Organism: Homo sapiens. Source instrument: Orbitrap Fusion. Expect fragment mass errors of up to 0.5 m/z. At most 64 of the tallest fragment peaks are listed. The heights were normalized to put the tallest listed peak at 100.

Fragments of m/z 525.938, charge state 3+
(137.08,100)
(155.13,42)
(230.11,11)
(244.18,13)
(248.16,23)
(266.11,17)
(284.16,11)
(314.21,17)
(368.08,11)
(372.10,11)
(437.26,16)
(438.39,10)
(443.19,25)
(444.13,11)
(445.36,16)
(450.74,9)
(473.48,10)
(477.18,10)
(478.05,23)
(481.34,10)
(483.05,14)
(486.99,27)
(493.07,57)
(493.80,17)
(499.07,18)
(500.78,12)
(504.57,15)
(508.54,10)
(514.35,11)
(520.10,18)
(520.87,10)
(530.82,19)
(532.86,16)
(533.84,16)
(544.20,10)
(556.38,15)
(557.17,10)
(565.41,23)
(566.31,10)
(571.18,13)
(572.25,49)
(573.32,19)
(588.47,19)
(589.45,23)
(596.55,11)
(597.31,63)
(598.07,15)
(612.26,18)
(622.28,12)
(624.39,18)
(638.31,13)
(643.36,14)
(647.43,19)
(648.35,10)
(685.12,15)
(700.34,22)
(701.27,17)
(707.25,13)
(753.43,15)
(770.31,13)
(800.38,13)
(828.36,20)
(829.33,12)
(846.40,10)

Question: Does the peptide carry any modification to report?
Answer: Yes (a heavy SILAC label on R1, a heavy SILAC label on K7 and a heavy SILAC label on K12).

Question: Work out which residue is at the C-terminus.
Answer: K (lysine).

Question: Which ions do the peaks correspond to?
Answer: 155.13 -> y1 +K(+8.01) | 284.16 -> y2 +E | 612.26 -> y5 +NDV | 314.21 -> b2 +R(+10.01)F | 443.19 -> b3 +E | 572.25 -> b4 +E | 700.34 -> b5 +Q | 828.36 -> b6 +Q | 597.31 -> b9^2+ +K(+8.01)ND | 137.08 -> y1-H2O | 266.11 -> y2-H2O | 573.32 -> b4 iso1 | 829.33 -> b6 iso1

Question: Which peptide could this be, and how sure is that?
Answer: R(+10.01)FEEQQK(+8.01)NDVEK(+8.01), 0.99

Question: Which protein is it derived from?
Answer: Zinc finger CCHC domain-containing protein 8 (ZCCHC8, Q6NZY4), residues 122 to 133.

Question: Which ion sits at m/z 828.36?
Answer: The m/z 828.36 peak is b6, meaning the first 6 residues (RFEEQQ), charge 1+.